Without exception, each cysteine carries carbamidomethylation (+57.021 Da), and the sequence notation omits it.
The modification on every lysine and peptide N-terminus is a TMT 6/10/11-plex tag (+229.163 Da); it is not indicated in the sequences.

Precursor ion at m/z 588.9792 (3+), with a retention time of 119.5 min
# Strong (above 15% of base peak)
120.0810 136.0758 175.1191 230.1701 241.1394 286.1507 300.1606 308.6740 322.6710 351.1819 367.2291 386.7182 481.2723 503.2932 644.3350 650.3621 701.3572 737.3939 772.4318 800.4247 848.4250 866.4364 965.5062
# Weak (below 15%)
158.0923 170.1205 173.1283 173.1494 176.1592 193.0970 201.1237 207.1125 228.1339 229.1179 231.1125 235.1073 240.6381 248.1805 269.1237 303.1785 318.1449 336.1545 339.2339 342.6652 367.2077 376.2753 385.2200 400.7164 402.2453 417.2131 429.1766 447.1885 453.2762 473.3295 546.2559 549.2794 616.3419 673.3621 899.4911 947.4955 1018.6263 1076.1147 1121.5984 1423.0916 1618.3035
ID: HNYGVVESFTVQR (very high)
Formula: C76[13C]4H122N21[15N]O23
Calculated monoisotopic mass: 1763.9158 Da
Share of listed intensity explained: 83%
Source protein: HLA class II histocompatibility antigen, DRB1 beta chain (HLA-DRB1, P01911)
Taxon: Homo sapiens
Precursor neutral mass: 1763.916 Da
Residues whose order the peaks leave open: none
Peak assignments: F immonium = 120.0810, Y immonium = 136.0758, y1-NH3 = 158.0923, int(TV-CO) = 173.1283, y1 = 175.1191, int(TV) = 201.1237, int(SF-CO) = 207.1125, int(VQ) = 228.1339, int(VE) = 229.1179, whole tag = 230.1701, int(SF) = 235.1073, b2++ = 241.1394, y2-NH3 = 286.1507, y2 = 303.1785, int(SFT-H2O) = 318.1449, b3++ = 322.6710, int(SFT) = 336.1545, a1 = 339.2339, b4-NH3++ = 342.6652, b4++ = 351.1819, b1 = 367.2291, y3-NH3 = 385.2200, b5++ = 400.7164, y3 = 402.2453, a2 = 453.2762, b2 = 481.2723, y4 = 503.2932, b8-H2O++ = 549.2794, a3 = 616.3419, b3 = 644.3350, y5 = 650.3621, a4 = 673.3621, b4 = 701.3572, y6 = 737.3939, a5 = 772.4318, b5 = 800.4247, y7-H2O = 848.4250, y7 = 866.4364, b6 = 899.4911, y8-H2O = 947.4955, y8 = 965.5062, y10 = 1121.5984

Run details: This sample is of Homo sapiens origin. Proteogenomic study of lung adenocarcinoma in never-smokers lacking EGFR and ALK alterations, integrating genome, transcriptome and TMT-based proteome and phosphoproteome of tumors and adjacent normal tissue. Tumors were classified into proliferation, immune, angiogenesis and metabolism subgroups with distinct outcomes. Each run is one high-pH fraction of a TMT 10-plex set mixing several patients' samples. Experimental condition: material: lung tissue; clinical group: never-smoker lung adenocarcinoma without EGFR or ALK alteration; extract: tryptic peptides, high-pH reversed-phase fraction, global proteome; fraction: 20. Proteolysis was carried out with trypsin. Fragmentation was carried out by HCD, with Q Exactive as the instrument.